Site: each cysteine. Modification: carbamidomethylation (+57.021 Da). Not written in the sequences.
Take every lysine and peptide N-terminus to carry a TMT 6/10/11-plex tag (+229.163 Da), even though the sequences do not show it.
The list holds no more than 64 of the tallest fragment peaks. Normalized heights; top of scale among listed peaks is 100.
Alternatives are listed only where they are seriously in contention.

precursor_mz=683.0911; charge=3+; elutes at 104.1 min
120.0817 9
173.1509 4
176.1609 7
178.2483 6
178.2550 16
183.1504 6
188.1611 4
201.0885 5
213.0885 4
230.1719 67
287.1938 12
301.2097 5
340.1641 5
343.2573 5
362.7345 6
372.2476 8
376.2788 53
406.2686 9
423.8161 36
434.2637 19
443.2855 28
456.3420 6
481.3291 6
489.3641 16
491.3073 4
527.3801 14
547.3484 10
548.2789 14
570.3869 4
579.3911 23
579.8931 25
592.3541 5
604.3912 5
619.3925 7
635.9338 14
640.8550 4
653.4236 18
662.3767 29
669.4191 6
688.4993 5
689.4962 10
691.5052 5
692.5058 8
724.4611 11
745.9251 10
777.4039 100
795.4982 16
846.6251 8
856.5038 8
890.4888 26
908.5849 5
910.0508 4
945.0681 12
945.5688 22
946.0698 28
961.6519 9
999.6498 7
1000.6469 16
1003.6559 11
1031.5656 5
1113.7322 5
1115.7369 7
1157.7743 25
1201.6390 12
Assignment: GFLDDIPVDKIK
P(correct): 99%
Mods: only the fixed ones
Precursor error: +8.8 ppm
Matched intensity: 58%
Cleavages seen: 10 of 11
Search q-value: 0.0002
Species: Desulfitobacterium hafniense
Neutral mass: 2046.251 Da
Residues the ladder does not order: P7-V8
Peak annotations:
777.4039: b5
230.1719: tag ion
376.2788: y1
423.8161: y3^2
662.3767: b4
890.4888: b6
1157.7743: y6
579.8931: y6^2 13C
579.3911: y6^2
434.2637: b2
489.3641: y2
635.9338: y7^2
287.1938: b1
1201.6390: b9
547.3484: b3
406.2686: a2
120.0817: Imm-F
961.6519: y4
846.6251: y3
669.4191: internal PVDK
481.3291: y4^2
570.3869: y6-H2O^2

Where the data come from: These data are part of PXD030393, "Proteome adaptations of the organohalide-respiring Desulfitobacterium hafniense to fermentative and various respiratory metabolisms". The sample is from Desulfitobacterium hafniense DCB-2. Experimental condition: strain: DCB-2; material: cells; extract: OFF-Gel peptide fraction; fraction: 02. The peptides come from proteins digested with trypsin. Which instrument and fragmentation? Orbitrap Fusion Lumos and HCD.